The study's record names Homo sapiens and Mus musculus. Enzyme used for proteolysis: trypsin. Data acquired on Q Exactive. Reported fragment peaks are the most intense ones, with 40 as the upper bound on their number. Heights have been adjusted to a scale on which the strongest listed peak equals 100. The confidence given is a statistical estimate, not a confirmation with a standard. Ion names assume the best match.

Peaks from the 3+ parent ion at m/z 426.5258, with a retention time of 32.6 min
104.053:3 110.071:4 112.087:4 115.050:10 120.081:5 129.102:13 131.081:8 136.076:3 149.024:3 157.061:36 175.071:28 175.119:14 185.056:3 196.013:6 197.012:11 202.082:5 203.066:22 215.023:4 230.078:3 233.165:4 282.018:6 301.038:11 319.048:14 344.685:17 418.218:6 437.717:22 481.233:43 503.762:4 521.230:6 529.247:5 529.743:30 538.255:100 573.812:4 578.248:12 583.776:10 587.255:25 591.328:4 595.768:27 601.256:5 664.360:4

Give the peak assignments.
- y(1), 175.119
- y(3), 418.218
- y(5)(2+), 344.685
- y(7)(2+), 437.717
- y(8)(2+), 481.233
- y(9)(2+), 538.255
- y(10)(2+), 595.768
- b(2), 203.066
- y(9)-H2O(2+), 529.247
- y(9)-NH3(2+), 529.743
- y(10)-NH3(2+), 587.255
- b(2)-H2O, 185.056
- a(2), 175.071
- int(NS), 202.082
- int(DN), 230.078
- imm. R-NH3, 112.087

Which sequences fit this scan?
SDNSGENRGWR
ID confidence: 99%

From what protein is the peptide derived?
Mannan-binding lectin serine protease 1 (MASP1, P48740, Homo sapiens), residues 281 to 291; the same sequence is also encoded elsewhere (other genes: 1).

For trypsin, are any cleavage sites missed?
The number of missed sites is 1: after R8.

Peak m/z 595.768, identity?
Ion y(10)(2+) is the peak at m/z 595.768: the last 10 residues (DNSGENRGWR), charge 2+.